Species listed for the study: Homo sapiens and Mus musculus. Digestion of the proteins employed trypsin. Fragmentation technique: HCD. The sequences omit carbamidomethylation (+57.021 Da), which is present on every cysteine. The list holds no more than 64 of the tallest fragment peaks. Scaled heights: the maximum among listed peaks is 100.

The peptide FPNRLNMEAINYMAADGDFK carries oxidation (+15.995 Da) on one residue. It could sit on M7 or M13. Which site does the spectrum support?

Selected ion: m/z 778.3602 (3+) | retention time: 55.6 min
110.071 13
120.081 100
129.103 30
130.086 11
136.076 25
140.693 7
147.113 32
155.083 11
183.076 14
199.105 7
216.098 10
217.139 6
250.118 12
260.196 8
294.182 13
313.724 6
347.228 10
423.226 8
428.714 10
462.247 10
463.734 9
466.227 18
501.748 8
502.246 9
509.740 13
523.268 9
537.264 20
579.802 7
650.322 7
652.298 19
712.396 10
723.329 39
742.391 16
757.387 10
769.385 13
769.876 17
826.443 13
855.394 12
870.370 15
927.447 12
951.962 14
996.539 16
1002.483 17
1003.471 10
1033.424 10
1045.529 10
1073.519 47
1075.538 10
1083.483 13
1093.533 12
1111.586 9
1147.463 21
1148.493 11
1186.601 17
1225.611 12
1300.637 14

With the modification on M13 there is a fit to b9^2+ at 537.264, b9 at 1073.519 and y10 at 1147.463; with it on M7 there is not. The modified residue is M13: FPNRLNMEAINYM[Oxidation]AADGDFK.

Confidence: secure
Labelled peaks:
ion	m/z
imm(F)	120.081
y1-H2O	129.103
y1-NH3	130.086
imm(Y)	136.076
y1	147.113
y2	294.182
b7-NH3^2+	428.714
y4	466.227
b8^2+	501.748
b8^2+ isotope	502.246
b9^2+	537.264
y6	652.298
y7	723.329
b6	742.391
y8	870.370
b8	1002.483
y9	1033.424
a9	1045.529
b9	1073.519
y10	1147.463
b10	1186.601
b11	1300.637